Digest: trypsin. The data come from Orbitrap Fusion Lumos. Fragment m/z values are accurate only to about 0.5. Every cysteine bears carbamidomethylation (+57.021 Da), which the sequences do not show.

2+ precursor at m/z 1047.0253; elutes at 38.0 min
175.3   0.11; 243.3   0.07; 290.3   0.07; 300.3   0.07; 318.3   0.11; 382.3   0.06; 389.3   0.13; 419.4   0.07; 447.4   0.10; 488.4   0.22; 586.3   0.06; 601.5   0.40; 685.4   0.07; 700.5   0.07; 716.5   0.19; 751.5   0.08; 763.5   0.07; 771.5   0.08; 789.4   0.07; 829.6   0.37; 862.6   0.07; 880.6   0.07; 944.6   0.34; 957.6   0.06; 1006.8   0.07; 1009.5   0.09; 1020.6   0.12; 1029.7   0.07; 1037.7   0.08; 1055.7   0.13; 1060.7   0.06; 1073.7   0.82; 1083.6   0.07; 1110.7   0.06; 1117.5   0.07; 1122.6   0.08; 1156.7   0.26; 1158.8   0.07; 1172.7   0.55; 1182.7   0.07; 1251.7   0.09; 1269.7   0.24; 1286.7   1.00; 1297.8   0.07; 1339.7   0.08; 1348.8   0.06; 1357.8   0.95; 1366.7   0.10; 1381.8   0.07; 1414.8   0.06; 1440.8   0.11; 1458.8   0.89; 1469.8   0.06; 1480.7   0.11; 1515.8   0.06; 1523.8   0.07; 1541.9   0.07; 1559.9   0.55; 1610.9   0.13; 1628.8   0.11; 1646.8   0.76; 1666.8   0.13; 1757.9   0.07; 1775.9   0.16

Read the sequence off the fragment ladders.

Charge 2+ and m/z 1047.0253 put the neutral mass of the precursor at 2092.036 Da.

y fragments, read from the C-terminus, starting with one water and one proton (19.018):
y1 175.3: +156.3 = R
y3 389.3: +214.0 = a gap (could be D + V, or L/I + T, in either order)
y4 488.4: +99.1 = V
y5 601.5: +113.1 = L/I
y6 716.5: +115.0 = D
y7 829.6: +113.1 = L/I
y8 944.6: +115.0 = D
y9 1073.7: +129.1 = E
y10 1172.7: +99.0 = V
y11 1286.7: +114.0 = N
y12 1357.8: +71.1 = A
y13 1458.8: +101.0 = T
y14 1559.9: +101.1 = T
y15 1646.8: +86.9 = S
y16 1775.9: +129.1 = E
Step from the last y ion to MH+: 317.1 = a gap (could be M + W, in either order)

b series read N-terminus first; origin at a proton (1.007):
b? 318.3: +317.3 = a gap (could be M + W, in either order)
b? 447.4: +129.1 = E
b? 1020.6: +573.2 = unidentified residues

Reading, N- to C-terminus: {317.3}ESTTANVEDLDLV{214.0}R (unresolved stretches are given as masses). L stands for leucine or isoleucine, which have the same mass.

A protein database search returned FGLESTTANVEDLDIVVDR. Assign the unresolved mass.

- FGL: calculated 317.174, observed 317.3
- VD: calculated 214.095, observed 214.0
Calculated mass 2092.032 Da; observed 2092.036 Da.

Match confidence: near certain
Annotation: 175.3 = y1, 389.3 = y3, 488.4 = y4, 601.5 = y5, 716.5 = y6, 829.6 = y7, 944.6 = y8, 1073.7 = y9, 1172.7 = y10, 1286.7 = y11, 1357.8 = y12, 1458.8 = y13, 1559.9 = y14, 1646.8 = y15, 1775.9 = y16, 318.3 = b3, 447.4 = b4, 1020.6 = b10, 1055.7 = y9-H2O, 1269.7 = y11-NH3, 1339.7 = y12-H2O, 1440.8 = y13-H2O, 1541.9 = y14-H2O, 771.5 = y14-H2O^2, 1628.8 = y15-H2O, 1757.9 = y16-H2O, 300.3 = b3-H2O, 789.4 = b8-H2O, 419.4 = a4